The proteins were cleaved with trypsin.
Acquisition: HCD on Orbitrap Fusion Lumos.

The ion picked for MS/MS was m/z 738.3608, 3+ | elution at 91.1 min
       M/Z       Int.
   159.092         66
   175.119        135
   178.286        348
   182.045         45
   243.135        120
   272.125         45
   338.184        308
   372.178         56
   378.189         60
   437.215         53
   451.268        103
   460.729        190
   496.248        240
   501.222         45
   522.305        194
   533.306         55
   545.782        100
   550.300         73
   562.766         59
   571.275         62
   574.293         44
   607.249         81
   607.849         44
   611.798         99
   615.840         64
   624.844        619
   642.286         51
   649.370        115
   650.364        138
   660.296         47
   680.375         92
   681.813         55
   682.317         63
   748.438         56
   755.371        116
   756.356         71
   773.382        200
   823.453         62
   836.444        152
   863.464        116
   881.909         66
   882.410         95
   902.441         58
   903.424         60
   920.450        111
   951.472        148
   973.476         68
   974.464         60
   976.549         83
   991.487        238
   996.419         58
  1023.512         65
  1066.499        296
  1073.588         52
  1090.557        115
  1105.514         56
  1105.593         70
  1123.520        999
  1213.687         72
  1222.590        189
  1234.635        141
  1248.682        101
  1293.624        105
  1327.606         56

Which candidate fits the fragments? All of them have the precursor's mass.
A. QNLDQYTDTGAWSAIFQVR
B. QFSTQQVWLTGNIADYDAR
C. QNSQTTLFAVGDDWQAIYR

Choice C (QNSQTTLFAVGDDWQAIYR). The counts of b and y ions that match are 1 for A, 1 for B and 17 for C.

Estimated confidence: very high, 99%
Fragment annotation: 175.119: y1, 338.184: y2, 451.268: y3, 522.305: y4, 650.364: y5, 836.444: y6, 951.472: y7, 1066.499: y8, 1123.520: y9, 1222.590: y10, 611.798: y10^2, 1293.624: y11, 660.296: b6, 773.382: b7, 920.450: b8, 991.487: b9, 1090.557: b10, 1105.514: y9-H2O, 642.286: b6-H2O, 755.371: b7-H2O, 756.356: b7-NH3, 902.441: b8-H2O, 903.424: b8-NH3, 973.476: b9-H2O, 974.464: b9-NH3, 272.125: internal VGD, 159.092: imm. W